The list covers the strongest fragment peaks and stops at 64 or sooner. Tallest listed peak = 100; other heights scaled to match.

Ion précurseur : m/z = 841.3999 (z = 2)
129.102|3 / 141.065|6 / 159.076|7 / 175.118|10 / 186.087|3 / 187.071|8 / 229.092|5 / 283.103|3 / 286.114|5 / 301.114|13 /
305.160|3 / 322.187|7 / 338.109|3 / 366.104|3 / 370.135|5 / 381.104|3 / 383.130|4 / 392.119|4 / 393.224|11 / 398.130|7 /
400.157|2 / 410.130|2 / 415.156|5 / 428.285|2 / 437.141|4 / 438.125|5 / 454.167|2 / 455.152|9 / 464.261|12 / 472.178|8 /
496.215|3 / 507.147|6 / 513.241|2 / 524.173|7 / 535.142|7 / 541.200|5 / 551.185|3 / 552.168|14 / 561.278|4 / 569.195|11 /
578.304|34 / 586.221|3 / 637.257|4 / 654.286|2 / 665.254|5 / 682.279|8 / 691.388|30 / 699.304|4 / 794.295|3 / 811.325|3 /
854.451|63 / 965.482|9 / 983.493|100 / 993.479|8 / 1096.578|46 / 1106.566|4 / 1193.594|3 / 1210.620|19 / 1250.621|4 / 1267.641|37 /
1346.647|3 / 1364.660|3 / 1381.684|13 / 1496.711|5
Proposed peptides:
* NAN[Deamidated]NGNIEYINAAFR: 85%
* N[Deamidated]ANNGNIEYINAAFR: 10%
Localization is not certain.
PTMs: deamidation on N3
Elemental formula: C72H108N22O25
Precursor mass error: -0.2 ppm
Matched intensity: 80%
Cleavages seen: 13 of 14
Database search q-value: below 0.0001
Neutral mass: 1680.785 Da
Order not fixed by the main ion series: N1-A2
Marked peaks for the first candidate:
m/z 159.076: AN[Deamidated]-CO internal
m/z 175.118: y1
m/z 186.087: b2
m/z 187.071: AN[Deamidated] internal
m/z 283.103: b3-H2O
m/z 286.114: NGN internal
m/z 301.114: b3
m/z 305.160: y2-NH3
m/z 322.187: y2
m/z 393.224: y3
m/z 398.130: b4-NH3
m/z 415.156: b4
m/z 454.167: b5-H2O
m/z 455.152: b5-NH3
m/z 464.261: y4
m/z 472.178: b5
m/z 561.278: y5-NH3
m/z 569.195: b6-NH3
m/z 578.304: y5
m/z 586.221: b6
m/z 682.279: b7-NH3
m/z 691.388: y6
m/z 699.304: b7
m/z 811.325: b8-NH3
m/z 854.451: y7
m/z 965.482: y8-H2O
m/z 983.493: y8
m/z 1096.578: y9
m/z 1193.594: y10-NH3
m/z 1210.620: y10
m/z 1250.621: y11-NH3
m/z 1267.641: y11
m/z 1364.660: y12-NH3
m/z 1381.684: y12
m/z 1496.711: y13

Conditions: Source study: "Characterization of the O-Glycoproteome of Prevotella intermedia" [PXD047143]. The sample derives from Prevotella intermedia ATCC 25611 = DSM 20706. The sample: strain: ATCC 25611. Digestion: trypsin. Source instrument: Orbitrap Fusion Lumos.